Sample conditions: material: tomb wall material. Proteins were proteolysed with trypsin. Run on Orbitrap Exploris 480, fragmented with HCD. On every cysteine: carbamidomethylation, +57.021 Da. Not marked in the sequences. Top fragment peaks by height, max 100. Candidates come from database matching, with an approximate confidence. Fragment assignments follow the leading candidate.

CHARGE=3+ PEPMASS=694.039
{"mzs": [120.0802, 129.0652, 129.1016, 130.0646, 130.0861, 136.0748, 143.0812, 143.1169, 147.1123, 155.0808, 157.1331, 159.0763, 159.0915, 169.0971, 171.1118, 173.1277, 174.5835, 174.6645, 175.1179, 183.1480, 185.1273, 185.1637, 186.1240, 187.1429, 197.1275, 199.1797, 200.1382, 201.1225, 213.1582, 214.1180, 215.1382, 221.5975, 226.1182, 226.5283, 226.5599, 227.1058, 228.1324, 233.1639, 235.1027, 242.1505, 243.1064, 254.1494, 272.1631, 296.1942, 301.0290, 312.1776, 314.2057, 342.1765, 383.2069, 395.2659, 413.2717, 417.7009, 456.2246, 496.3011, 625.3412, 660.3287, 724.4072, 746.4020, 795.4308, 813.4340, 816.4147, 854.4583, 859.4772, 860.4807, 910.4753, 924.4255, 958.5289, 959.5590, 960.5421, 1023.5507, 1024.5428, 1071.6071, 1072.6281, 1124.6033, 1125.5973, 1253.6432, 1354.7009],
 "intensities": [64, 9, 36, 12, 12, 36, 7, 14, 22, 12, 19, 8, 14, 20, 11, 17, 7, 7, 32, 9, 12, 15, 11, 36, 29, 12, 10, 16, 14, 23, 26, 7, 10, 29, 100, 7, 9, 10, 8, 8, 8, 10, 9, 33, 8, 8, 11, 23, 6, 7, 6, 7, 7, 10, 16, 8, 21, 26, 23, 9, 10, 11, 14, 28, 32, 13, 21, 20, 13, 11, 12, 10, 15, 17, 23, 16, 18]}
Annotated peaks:
175.12 y1 +R
312.18 y2 +H
496.30 y4 +LA
625.34 y5 +E
724.41 y6 +V
910.48 y8 +DA
1023.55 y9 +L
1124.60 y10 +T
1253.64 y11 +E
1354.70 y12 +T
813.43 y15^2+ +GTL
214.12 b2 +VN
342.18 b3 +Q
186.12 a2
1125.60 y10 iso1
Matches:
1. VNQIGTLTETLDAVELAHR (very strong)
Modified residues: none
Cleavages seen: 13 of 18
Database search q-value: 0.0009
Observed mass: 2079.095 Da
Residues the ladder does not order: V1-N2, G5-L7, D12-A13, L16-A17